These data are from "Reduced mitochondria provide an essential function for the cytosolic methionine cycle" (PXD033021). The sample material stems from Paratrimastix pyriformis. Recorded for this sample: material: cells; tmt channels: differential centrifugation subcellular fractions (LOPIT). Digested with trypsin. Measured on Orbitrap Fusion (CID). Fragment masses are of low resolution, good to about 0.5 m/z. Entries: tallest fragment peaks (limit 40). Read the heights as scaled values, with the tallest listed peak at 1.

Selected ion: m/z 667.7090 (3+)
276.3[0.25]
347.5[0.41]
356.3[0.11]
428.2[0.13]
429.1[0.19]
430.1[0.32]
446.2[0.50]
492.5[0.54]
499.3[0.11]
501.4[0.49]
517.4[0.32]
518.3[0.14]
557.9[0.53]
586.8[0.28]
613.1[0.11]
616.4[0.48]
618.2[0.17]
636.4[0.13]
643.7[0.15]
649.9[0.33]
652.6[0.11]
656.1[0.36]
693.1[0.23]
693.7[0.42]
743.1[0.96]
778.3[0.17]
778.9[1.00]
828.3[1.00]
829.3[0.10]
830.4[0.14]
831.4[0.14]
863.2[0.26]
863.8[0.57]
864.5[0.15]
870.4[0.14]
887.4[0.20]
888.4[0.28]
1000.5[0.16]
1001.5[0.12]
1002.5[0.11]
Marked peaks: y(2) (276.3), y(3) (347.5), y(4) (446.2), y(5) (517.4), y(6) (616.4), y(8) (830.4), y(9) (887.4), y(10) (1000.5), b(2) (430.1), b(6) (888.4), b(9)++ (586.8), b(10)++ (643.7), b(11)++ (693.7), b(12)++ (743.1), b(13)++ (778.9), b(14)++ (828.3), b(15)++ (863.8), y(4)-H2O (428.2), y(4)-NH3 (429.1), y(5)-H2O (499.3), b(6)-H2O or y(9)-NH3 (870.4), y(5) iso1 (518.3)
Suggested sequence: [+229.1629]-AEELESLIGDVVAVATR
Estimated probability: 99%
Lower-ranked matches: none
Modified residues: a TMT 6/10/11-plex tag on the N-terminus
Chemical formula: C84[13C]4H150N21[15N]O30
Matched intensity: 66%
Cleavages seen: 11 of 16
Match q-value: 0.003
Protein: 6-deoxyerythronolide-B synthase EryA1 (PAPYR_2110, A0ABQ8UUU9)
Neutral mass: 2000.105 Da
Specificity: one end was not made by the enzyme
Stretches of unproven order: A1-E2, E3-S6, T16-R17